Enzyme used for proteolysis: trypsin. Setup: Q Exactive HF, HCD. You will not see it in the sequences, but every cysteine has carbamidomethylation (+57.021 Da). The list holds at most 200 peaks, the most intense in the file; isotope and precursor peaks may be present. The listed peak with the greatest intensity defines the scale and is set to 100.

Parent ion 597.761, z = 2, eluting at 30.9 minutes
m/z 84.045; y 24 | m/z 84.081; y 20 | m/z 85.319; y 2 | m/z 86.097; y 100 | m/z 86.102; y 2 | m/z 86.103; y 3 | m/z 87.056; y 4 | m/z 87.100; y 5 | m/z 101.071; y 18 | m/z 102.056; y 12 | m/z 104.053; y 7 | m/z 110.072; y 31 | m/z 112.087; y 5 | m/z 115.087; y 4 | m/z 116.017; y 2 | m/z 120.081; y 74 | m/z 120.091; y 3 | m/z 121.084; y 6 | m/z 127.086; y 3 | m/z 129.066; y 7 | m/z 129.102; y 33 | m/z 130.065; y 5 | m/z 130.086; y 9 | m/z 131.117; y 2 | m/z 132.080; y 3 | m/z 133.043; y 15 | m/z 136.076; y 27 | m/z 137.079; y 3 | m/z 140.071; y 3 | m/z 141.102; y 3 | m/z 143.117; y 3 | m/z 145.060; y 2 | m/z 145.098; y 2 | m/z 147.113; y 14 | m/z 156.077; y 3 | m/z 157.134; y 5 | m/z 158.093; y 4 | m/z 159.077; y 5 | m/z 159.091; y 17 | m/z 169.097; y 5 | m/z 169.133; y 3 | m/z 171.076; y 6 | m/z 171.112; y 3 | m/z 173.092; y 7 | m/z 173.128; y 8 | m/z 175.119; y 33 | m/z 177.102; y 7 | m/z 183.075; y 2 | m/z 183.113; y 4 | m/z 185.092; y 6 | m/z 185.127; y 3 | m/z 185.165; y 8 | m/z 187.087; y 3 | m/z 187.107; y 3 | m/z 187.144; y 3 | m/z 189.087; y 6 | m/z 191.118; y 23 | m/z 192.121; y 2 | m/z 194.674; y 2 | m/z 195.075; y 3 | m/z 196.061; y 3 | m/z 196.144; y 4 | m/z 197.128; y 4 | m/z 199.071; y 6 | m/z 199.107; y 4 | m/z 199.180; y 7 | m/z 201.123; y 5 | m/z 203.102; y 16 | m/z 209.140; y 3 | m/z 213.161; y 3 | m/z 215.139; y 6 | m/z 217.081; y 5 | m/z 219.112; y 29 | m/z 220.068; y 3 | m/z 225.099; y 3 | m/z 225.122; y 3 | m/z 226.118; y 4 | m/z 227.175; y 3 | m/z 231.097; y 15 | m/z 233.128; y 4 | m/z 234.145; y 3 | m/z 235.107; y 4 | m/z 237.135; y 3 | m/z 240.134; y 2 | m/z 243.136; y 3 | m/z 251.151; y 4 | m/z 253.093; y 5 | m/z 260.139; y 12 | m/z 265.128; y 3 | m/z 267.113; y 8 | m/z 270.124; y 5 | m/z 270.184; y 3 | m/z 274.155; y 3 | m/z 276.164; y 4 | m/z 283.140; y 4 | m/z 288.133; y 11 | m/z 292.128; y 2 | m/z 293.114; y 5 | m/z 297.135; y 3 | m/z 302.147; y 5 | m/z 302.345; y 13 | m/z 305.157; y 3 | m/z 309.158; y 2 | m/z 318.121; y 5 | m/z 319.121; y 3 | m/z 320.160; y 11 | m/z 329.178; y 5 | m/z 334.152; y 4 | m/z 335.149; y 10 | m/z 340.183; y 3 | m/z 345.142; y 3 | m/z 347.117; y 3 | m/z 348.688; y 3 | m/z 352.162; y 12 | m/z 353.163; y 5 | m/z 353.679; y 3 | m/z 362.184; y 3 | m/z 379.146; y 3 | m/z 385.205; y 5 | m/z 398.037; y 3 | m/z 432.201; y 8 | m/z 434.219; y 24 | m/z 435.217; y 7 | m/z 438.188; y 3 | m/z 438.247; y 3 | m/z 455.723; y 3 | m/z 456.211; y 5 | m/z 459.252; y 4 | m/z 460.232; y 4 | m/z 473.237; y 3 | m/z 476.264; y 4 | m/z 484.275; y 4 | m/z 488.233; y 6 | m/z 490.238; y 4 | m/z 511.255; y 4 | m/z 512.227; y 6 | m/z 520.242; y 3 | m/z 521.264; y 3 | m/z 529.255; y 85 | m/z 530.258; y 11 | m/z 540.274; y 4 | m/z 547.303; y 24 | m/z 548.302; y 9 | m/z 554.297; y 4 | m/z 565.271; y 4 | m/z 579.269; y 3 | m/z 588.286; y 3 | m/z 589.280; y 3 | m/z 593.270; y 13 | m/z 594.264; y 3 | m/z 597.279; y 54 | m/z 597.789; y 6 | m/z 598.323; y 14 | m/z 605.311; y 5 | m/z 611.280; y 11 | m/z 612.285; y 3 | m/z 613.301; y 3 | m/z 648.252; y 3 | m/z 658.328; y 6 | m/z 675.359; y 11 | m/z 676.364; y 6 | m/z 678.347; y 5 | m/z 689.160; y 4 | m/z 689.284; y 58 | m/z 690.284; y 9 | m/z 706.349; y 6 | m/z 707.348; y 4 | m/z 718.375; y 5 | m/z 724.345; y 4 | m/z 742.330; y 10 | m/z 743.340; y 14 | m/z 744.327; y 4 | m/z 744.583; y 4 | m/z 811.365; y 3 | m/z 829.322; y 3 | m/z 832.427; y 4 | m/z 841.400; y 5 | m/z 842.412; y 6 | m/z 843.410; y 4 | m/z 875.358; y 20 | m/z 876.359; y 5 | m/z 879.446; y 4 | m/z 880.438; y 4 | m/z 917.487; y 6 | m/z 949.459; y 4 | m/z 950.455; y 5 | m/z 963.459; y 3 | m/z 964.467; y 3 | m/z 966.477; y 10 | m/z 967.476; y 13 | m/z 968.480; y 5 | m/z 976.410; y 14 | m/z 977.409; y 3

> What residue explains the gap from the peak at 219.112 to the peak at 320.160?
A difference of 101.048 is observed; it matches threonine (T), residue mass 101.048.

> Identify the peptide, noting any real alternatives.
FATWCPPCR
Reliability: 0.99

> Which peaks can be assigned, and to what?
175.119 [y1+]; 335.149 [y2+]; 432.201 [y3+]; 529.255 [y4+]; 265.128 [y4++]; 689.284 [y5+]; 345.142 [y5++]; 875.358 [y6+]; 438.188 [y6++]; 976.410 [y7+]; 219.112 [b2+]; 320.160 [b3+]; 158.093 [y1-NH3+]; 318.121 [y2-NH3+]; 512.227 [y4-NH3+]; 302.147 [b3-H2O+]; 488.233 [b4-H2O+]; 648.252 [b5-H2O+]; 191.118 [a2+]; 112.087 [imm R-NH3]; 120.081 [imm F]; 133.043 [imm C(cam)]; 159.091 [imm W]; 121.084 [imm F iso1]; 192.121 [a2+ iso1]; 530.258 [y4+ iso1]; 690.284 [y5+ iso1]; 876.359 [y6+ iso1]; 977.409 [y7+ iso1]
Likely co-fragmented peptide: ESKEHIVSGFQIVCR, 3+, precursor 596.97. Ions: 217.081 [b2+]; 434.219 [y3+]; 547.303 [y4+]; 611.280 [b5+]; 675.359 [y5+]; 879.446 [y7+]; 966.477 [y8+]; 967.476 [b9+]